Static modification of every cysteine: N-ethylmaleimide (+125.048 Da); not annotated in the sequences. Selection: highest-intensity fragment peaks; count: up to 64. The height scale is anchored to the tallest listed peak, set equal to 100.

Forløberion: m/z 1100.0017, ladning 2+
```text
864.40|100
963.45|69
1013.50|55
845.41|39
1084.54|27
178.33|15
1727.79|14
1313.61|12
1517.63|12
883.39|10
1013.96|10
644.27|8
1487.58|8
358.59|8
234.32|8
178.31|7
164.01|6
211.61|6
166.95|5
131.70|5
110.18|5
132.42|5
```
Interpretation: DGTPTPLGM(ox)NDAPAPASEAGSAR (0.90)
Formula: C89H143N27O36S
Intensity explained: 75%
Cleavages seen: 6 of 22
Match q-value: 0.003
Fragment annotation:
| m/z | ion |
|---|---|
| 845.41 | y_9+ |
| 1013.50 | y_11+ |
| 1084.54 | y_12+ |
| 1313.61 | y_14+ |
| 1727.79 | y_18+ |
| 864.40 | y_18++ |
| 963.45 | y_20++ |
| 644.27 | int PLGM(ox)ND |

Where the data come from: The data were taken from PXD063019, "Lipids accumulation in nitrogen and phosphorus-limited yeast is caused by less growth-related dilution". The study's record names Yarrowia lipolytica and Rhodotorula toruloides. Proteolysis was carried out with trypsin. Fragmentation technique: HCD.